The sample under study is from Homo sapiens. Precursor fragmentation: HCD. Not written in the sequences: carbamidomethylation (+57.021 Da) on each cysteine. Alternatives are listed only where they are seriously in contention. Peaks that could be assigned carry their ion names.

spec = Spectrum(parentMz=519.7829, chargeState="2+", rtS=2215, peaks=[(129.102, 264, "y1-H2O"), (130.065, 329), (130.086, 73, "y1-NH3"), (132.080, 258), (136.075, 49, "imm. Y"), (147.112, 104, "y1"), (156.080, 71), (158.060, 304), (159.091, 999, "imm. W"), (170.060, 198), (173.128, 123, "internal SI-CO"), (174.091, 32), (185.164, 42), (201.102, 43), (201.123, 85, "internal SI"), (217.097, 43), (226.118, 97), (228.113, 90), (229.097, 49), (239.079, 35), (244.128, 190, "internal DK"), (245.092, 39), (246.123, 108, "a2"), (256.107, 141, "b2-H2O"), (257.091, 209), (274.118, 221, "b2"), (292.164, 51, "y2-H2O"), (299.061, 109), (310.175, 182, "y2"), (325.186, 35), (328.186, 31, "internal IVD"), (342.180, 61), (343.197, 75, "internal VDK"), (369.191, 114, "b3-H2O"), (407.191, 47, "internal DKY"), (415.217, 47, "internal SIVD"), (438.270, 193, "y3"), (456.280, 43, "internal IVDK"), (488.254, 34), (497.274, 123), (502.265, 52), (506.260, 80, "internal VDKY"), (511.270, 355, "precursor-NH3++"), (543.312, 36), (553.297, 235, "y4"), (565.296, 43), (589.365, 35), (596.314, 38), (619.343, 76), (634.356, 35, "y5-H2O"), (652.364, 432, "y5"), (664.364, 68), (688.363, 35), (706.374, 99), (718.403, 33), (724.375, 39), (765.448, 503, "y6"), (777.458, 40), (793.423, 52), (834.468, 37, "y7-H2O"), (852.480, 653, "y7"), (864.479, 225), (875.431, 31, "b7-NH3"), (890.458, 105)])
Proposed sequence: WSIVDKYK, 99%
Chemical formula: C50H75N11O13
Calculated mass: 1037.5546 Da
Protein: Acetyl-coenzyme A synthetase, cytoplasmic (ACSS2, Q9NR19)
Taxon: Homo sapiens
Residues the ladder does not order: none